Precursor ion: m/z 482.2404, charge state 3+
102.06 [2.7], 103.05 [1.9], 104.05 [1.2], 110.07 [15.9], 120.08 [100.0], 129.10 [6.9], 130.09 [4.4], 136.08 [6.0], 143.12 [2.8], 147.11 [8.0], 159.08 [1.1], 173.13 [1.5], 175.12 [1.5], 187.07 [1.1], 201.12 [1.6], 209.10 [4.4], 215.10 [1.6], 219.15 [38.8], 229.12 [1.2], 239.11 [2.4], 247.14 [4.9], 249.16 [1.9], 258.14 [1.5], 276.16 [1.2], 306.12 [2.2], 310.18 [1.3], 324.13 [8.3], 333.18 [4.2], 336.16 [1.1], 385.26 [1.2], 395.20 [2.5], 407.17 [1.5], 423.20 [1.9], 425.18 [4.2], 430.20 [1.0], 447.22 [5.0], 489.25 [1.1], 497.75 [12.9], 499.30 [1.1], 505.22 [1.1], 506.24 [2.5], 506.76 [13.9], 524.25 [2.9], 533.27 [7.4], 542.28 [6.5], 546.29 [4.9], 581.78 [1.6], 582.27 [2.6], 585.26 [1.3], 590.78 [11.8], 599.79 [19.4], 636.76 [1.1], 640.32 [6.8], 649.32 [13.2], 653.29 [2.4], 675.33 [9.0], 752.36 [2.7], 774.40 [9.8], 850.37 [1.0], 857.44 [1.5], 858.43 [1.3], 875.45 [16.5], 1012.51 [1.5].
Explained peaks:
* 120.08 = imm F
* 219.15 = a_2
* 599.79 = y_11++
* 875.45 = y_8
* 110.07 = imm H
* 506.76 = y_9++
* 649.32 = y_12++
* 497.75 = y_9-H2O++
* 590.78 = y_11-H2O++
* 774.40 = y_7
* 675.33 = y_6
* 324.13 = int(DAH)
* 147.11 = y_1
* 533.27 = y_10-H2O++
* 129.10 = y_1-H2O
* 640.32 = y_12-H2O++
* 542.28 = y_10++
* 447.22 = y_4
* 247.14 = b_2
* 546.29 = y_5
* 130.09 = y_1-NH3
* 209.10 = int(AH)
* 425.18 = int(DAHT)
* 333.18 = y_3
* 102.06 = imm E
* 239.11 = int(HT)
* 423.20 = int(VDAH)
* 201.12 = int(TV)
* 215.10 = int(VD)
* 1012.51 = y_9
* 857.44 = y_8-H2O
* 258.14 = y_2-H2O
* 173.13 = int(TV-CO)
* 858.43 = y_8-NH3
* 276.16 = y_2
* 229.12 = int(VE)
* 159.08 = int(DA-CO)
* 336.16 = b_6++
* 187.07 = int(DA)
* 430.20 = y_4-NH3
Putative peptide: FVDAHTVEVNGEK
Match probability: 99%
Mods: none
Monoisotopic mass: 1443.6994 Da
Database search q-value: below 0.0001
Protein's organism: Photorhabdus laumondii

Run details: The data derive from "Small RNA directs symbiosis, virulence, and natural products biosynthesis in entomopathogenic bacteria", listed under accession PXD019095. Sample species: Photorhabdus laumondii. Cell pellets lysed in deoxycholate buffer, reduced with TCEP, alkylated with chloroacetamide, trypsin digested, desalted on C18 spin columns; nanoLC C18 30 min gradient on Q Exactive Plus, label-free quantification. Digestion was done with trypsin.